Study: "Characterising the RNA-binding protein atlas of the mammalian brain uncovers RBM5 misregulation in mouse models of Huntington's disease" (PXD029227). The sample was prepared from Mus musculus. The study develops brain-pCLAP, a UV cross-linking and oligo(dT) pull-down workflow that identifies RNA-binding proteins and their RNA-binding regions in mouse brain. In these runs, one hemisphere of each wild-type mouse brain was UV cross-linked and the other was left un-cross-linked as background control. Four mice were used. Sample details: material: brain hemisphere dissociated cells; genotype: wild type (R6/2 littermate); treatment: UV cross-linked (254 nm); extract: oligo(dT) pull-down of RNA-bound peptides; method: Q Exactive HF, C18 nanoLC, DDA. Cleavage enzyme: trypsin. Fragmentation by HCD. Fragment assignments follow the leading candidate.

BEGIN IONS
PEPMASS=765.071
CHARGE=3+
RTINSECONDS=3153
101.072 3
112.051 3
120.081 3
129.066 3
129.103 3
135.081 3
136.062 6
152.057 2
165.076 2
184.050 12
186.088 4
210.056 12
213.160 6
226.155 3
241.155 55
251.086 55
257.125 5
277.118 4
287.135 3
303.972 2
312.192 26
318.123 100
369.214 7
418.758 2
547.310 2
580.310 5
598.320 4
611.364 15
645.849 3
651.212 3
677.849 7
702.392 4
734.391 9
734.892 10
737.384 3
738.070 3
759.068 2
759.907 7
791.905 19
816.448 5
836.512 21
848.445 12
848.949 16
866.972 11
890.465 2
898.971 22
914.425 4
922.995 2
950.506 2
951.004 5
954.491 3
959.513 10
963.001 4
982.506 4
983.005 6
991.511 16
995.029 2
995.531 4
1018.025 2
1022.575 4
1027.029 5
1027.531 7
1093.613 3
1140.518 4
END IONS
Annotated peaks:
241.155  b2
312.192  b3
898.971  y16²⁺
836.512  y7
791.905  y14²⁺
991.511  y18²⁺
848.949  y15²⁺ isotope
611.364  y5
848.445  y15²⁺
866.972  y16-CH4SO²⁺
959.513  y18-CH4SO²⁺
734.892  y13²⁺ isotope
734.391  y13²⁺
759.907  y14-CH4SO²⁺
1027.531  y19²⁺ isotope
369.214  b4
677.849  y12²⁺
983.005  y18-NH3²⁺
213.160  a2
580.310  b6-H2O
816.448  y15-CH4SO²⁺
257.125  internal-AGQ
1027.029  y19²⁺
598.320  b6
995.531  y19-CH4SO²⁺ isotope
982.506  y18-H2O²⁺
1022.575  y9
963.001  y17²⁺
186.088  internal-GQ
702.392  y13-CH4SO²⁺
101.072  immonium Q
954.491  y17-NH3²⁺
129.066  internal-AG
287.135  internal-GQT
1093.613  y10
645.849  y12-CH4SO²⁺
226.155  y2-H2O
129.103  y1-H2O
995.029  y19-CH4SO²⁺
418.758  y7²⁺
547.310  y10²⁺
1018.025  y19-H2O²⁺
759.068  precursor-H2O³⁺
Proposed peptides: {"[Formyl]-VLAGQTLDINM[Oxidation]AGEPKPNRPK": 0.85}
Protein match: RNA-binding protein Raly (Raly, Q64012); Position in protein: 79-99; Taxon: Mus musculus